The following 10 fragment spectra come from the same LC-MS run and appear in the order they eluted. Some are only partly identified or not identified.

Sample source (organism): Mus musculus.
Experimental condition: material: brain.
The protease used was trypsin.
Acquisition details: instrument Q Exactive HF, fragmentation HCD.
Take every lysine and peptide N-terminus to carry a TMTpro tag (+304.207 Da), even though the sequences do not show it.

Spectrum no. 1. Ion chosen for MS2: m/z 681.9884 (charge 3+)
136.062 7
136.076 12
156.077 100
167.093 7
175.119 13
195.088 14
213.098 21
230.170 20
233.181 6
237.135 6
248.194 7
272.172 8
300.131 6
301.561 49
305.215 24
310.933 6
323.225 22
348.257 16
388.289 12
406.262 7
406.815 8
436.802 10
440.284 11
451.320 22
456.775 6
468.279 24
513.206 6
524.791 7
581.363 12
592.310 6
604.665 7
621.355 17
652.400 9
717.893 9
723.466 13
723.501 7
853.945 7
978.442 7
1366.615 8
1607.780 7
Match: YLATSQPRPDS[Phospho]SGSGH
ID confidence: uncertain
Other contenders: YLATSQPRPDSS[Phospho]GSGH [uncertain]; YLATSQPRPDSSGS[Phospho]GH [outside chance]
The fragments leave the site open.
Peak annotations under the best match: y1 at 156.08; y2 at 213.10; y3 at 300.13; b1 at 468.28; b2 at 581.36; b3 at 652.40; y2-H2O at 195.09; y6-H3PO4 at 513.21; y10-H3PO4 at 978.44; a1 at 440.28; immonium Y at 136.08; whole tag at 305.22

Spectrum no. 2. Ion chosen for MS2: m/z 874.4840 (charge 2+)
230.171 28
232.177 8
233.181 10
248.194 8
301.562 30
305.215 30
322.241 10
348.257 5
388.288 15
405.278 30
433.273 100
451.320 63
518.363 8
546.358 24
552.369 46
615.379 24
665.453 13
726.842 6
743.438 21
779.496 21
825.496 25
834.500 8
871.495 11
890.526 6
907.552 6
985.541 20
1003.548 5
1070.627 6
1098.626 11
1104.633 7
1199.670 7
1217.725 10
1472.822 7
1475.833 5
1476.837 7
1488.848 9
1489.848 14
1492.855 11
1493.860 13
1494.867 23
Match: QLS[Phospho]QQNLTK
ID confidence: secure
Peak annotations: y1 at 451.32; y2 at 552.37; y3 at 665.45; y4 at 779.50; y5 at 907.55; b1 at 433.27; b2 at 546.36; y5-NH3 at 890.53; y7-H3PO4 at 1104.63; y8-H3PO4 at 1217.73; b3-H3PO4 at 615.38; b4-H3PO4 at 743.44; b5-H3PO4 at 871.50; b6-H3PO4 at 985.54; b7-H3PO4 at 1098.63; b8-H3PO4 at 1199.67; a1 at 405.28; a2 at 518.36; parent-H3PO4 2+ at 825.50; whole tag at 305.22

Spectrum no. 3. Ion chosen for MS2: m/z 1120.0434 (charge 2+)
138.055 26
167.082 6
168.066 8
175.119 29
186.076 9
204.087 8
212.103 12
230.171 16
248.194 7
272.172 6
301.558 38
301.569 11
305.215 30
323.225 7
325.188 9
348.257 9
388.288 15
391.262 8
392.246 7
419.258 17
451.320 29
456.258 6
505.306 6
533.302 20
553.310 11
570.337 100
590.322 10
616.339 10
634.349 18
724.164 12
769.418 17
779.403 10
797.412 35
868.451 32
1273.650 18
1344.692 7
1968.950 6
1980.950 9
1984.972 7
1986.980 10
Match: NNTYAPTATSYT[Phospho]PNLAR
ID confidence: uncertain
Other contenders: NNTYAPTATS[Phospho]YTPNLAR [outside chance]; NNTYAPTAT[Phospho]SYTPNLAR [outside chance]; NNTYAPT[Phospho]ATSYTPNLAR [outside chance]
The fragments leave the site open.
Peak annotations under the best match: y1 at 175.12; y5 at 570.34; b1 at 419.26; b2 at 533.30; b3 at 634.35; b4 at 797.41; b5 at 868.45; y4-NH3 at 456.26; y5-NH3 at 553.31; y12-H3PO4 at 1273.65; y13-H3PO4 at 1344.69; b3-H2O at 616.34; b4-H2O at 779.40; a1 at 391.26; a2 at 505.31; a4 at 769.42; PN internal at 212.10; PNL internal at 325.19; whole tag at 305.22

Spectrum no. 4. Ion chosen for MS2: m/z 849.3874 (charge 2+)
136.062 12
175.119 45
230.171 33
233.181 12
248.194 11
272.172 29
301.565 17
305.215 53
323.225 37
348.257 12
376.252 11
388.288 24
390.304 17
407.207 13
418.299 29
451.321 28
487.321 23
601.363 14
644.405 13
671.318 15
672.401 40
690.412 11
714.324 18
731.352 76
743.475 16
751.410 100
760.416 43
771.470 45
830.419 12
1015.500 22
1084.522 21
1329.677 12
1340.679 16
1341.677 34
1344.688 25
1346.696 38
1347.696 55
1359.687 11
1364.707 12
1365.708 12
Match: LS[Phospho]GGAVPSAS[Phospho]MTR
ID confidence: uncertain
Other contenders: LS[Phospho]GGAVPS[Phospho]ASMTR [uncertain]
The fragments leave the site open.
Peak annotations under the best match: y1 at 175.12; y3 at 407.21; b1 at 418.30; y7-H3PO4 at 731.35; y8-H3PO4 at 830.42; y11-H3PO4 at 1015.50; b2-H3PO4 at 487.32; b4-H3PO4 at 601.36; b5-H3PO4 at 672.40; b6-H3PO4 at 771.47; a1 at 390.30; whole tag at 305.22

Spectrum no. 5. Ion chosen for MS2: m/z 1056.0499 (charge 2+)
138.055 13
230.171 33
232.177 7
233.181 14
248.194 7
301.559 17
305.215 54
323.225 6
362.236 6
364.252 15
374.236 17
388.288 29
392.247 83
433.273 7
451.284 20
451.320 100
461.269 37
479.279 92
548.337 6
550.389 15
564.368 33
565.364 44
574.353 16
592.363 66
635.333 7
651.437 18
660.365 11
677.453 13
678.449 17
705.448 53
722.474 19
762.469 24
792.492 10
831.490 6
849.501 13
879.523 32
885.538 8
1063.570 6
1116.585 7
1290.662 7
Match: SSLLGSTS[Phospho]DSNLNK
ID confidence: probable
Other contenders: SSLLGST[Phospho]SDSNLNK [outside chance]
The fragments leave the site open.
Peak annotations under the best match: y1 at 451.32; y2 at 565.36; y3 at 678.45; y4 at 792.49; y5 at 879.52; b1 at 392.25; b2 at 479.28; b3 at 592.36; b4 at 705.45; b5 at 762.47; b6 at 849.50; y2-NH3 at 548.34; y7-H3PO4 at 1063.57; b2-H2O at 461.27; b3-H2O at 574.35; b6-H2O at 831.49; a1 at 364.25; a2 at 451.28; a3 at 564.37; a4 at 677.45; whole tag at 305.22

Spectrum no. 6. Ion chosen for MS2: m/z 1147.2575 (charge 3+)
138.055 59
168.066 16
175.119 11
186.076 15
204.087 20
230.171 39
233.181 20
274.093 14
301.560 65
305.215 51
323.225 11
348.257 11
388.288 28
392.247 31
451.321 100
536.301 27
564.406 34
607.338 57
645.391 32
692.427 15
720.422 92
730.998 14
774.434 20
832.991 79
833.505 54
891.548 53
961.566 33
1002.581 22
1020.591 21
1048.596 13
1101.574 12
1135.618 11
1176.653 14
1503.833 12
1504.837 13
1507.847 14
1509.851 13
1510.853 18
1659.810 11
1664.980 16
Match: SGSALLQSQSS[Phospho]TEDPKDEPTELK
ID confidence: uncertain
Other contenders: SGSALLQSQS[Phospho]STEDPKDEPTELK [outside chance]; SGSALLQSQSST[Phospho]EDPKDEPTELK [outside chance]
The fragments leave the site open.
Peak annotations under the best match: y1 at 451.32; y2 at 564.41; y5 at 891.55; y6 at 1020.59; y7 at 1135.62; y9 at 1664.98; y9 2+ at 832.99; b1 at 392.25; b3 at 536.30; b4 at 607.34; b5 at 720.42; b6 at 833.51; b7 at 961.57; b8 at 1048.60; b9 at 1176.65; y6-H2O at 1002.58; a5 at 692.43; DPK internal at 645.39; EDPK internal at 774.43; whole tag at 305.22

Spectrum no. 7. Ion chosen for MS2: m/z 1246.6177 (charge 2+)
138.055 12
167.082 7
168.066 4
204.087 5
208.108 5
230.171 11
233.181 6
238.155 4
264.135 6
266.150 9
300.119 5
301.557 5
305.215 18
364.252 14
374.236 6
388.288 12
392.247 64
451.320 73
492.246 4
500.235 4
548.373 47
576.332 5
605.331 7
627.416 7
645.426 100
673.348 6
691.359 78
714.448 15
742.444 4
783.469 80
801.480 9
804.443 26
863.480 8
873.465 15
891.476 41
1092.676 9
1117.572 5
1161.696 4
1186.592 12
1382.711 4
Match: SPSDLSPES[Phospho]PVLSS[Phospho]PPK
ID confidence: secure
Peak annotations: y1 at 451.32; y2 at 548.37; y3 at 645.43; b1 at 392.25; b3 at 576.33; b4 at 691.36; b5 at 804.44; b6 at 891.48; b8 at 1117.57; y3-H2O at 627.42; y4-H3PO4 at 714.45; y5-H3PO4 at 801.48; b4-H2O at 673.35; b6-H2O at 873.47; b9-H3PO4 at 1186.59; b11-H3PO4 at 1382.71; a1 at 364.25; a6 at 863.48; PSD internal at 300.12; PSDLS internal at 500.24; whole tag at 305.22

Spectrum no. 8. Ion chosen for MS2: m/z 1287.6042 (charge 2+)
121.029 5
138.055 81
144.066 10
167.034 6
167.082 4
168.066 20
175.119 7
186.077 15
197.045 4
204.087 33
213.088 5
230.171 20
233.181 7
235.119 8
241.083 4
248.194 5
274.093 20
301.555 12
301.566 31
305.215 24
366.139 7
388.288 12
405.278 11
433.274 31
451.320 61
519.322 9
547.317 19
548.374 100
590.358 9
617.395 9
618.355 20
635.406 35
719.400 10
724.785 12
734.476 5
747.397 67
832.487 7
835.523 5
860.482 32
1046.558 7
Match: QNAEIWS[Phospho]S[Phospho]TEETVSPK
ID confidence: uncertain
Other contenders: QNAEIWS[Phospho]ST[Phospho]EETVSPK [outside chance]; QNAEIWSS[Phospho]T[Phospho]EETVSPK [outside chance]
The fragments leave the site open.
Peak annotations under the best match: y1 at 451.32; y2 at 548.37; y3 at 635.41; y4 at 734.48; y5 at 835.52; b1 at 433.27; b2 at 547.32; b3 at 618.36; b4 at 747.40; b5 at 860.48; b6 at 1046.56; y3-H2O at 617.40; a1 at 405.28; a2 at 519.32; a3 at 590.36; a4 at 719.40; a5 at 832.49; whole tag at 305.22

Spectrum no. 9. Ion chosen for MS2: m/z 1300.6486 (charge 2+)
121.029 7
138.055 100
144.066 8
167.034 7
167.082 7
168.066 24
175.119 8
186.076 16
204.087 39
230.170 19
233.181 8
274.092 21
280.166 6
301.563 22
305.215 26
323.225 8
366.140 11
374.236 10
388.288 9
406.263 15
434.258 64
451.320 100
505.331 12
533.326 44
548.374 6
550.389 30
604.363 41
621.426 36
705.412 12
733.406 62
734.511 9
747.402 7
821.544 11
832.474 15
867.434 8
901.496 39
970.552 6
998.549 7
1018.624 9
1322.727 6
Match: EVAEVS[Phospho]PLS[Phospho]AANM[Oxidation]SIAVK
ID confidence: secure
Peak annotations: y1 at 451.32; y2 at 550.39; y3 at 621.43; y4 at 734.51; y5 at 821.54; b1 at 434.26; b2 at 533.33; b3 at 604.36; b4 at 733.41; b5 at 832.47; y7-CH4SO at 1018.62; b6-H3PO4 at 901.50; b7-H3PO4 at 998.55; a1 at 406.26; a2 at 505.33; a4 at 705.41; whole tag at 305.22

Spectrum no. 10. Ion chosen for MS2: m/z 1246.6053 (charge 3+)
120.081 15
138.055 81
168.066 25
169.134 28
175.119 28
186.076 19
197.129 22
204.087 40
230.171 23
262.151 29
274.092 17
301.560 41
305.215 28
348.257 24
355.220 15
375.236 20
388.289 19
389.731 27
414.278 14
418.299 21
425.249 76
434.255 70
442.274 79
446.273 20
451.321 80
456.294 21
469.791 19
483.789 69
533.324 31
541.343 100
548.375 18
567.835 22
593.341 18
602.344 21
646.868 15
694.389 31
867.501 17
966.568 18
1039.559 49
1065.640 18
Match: HVPASAVVS[Phospho]SAMNSAPVLGTSPSS[Phospho]PTFTFALSR
ID confidence: uncertain
Other contenders: HVPASAVVS[Phospho]SAMNSAPVLGTS[Phospho]PSSPTFTFALSR [outside chance]; HVPASAVVSS[Phospho]AMNSAPVLGTSPSS[Phospho]PTFTFALSR [outside chance]; HVPASAVVS[Phospho]SAMNSAPVLGTSPS[Phospho]SPTFTFALSR [outside chance]
The fragments leave the site open.
Peak annotations under the best match: y1 at 175.12; y2 at 262.15; y3 at 375.24; y4 at 446.27; y5 at 593.34; y6 at 694.39; y9 at 1039.56; b1 at 442.27; b2 at 541.34; b4 2+ at 355.22; b6 at 867.50; b6 2+ at 434.26; b7 at 966.57; b7 2+ at 483.79; b8 at 1065.64; b8 2+ at 533.32; b5-H2O 2+ at 389.73; b6-H2O 2+ at 425.25; b9-H3PO4 2+ at 567.84; b11-H3PO4 2+ at 646.87; a1 at 414.28; VP-CO internal at 169.13; VP internal at 197.13; immonium F at 120.08; whole tag at 305.22